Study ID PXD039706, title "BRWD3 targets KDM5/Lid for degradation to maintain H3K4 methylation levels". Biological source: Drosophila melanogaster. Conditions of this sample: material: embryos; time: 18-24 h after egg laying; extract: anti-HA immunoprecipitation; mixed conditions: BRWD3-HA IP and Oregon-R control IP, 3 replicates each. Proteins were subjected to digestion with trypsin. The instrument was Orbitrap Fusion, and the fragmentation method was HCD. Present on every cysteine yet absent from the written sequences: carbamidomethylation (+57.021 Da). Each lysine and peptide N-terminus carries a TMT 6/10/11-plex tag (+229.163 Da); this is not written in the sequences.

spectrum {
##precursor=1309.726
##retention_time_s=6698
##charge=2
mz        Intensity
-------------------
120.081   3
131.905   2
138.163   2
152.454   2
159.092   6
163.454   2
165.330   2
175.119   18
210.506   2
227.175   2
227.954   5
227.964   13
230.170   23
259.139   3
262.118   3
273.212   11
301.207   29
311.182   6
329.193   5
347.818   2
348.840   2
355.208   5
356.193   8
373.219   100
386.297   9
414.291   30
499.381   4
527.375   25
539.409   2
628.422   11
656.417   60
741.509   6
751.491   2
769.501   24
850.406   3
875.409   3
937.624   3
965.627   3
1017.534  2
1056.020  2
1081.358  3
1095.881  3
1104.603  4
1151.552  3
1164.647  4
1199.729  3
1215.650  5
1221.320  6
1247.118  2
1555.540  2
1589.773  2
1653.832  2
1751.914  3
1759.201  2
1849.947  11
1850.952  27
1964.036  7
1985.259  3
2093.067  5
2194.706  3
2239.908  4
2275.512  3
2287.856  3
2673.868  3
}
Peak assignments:
120.08  immonium F
159.09  immonium W
175.12  y1
227.18  int(LL)
230.17  intact tag
259.14  y2-NH3
273.21  a1
301.21  b1
355.21  y3-H2O
356.19  y3-NH3
373.22  y3
386.30  a2
414.29  b2
499.38  a3
527.38  b3
628.42  a4
656.42  b4
741.51  a5
751.49  b5-H2O
769.50  b5
937.62  a7
965.63  b7
1104.60  y9
1199.73  b9
1653.83  y13
1849.95  y15
Interpretation: ALLELPVSFWEQYIVIDPTR, confident
Mods: only the fixed ones; Chemical formula: C122[13C]4H193N26[15N]O33; Calculated mass: 2617.4359 Da; Explained intensity: 73%; From protein: Rac GTPase-activating protein 1 (tum, Q9N9Z9); Protein's organism: Drosophila melanogaster; Precursor neutral mass: 2617.437 Da; Order taken from the database: P6-V7, S8-F9, W10-E11, Q12-D17, P18-T19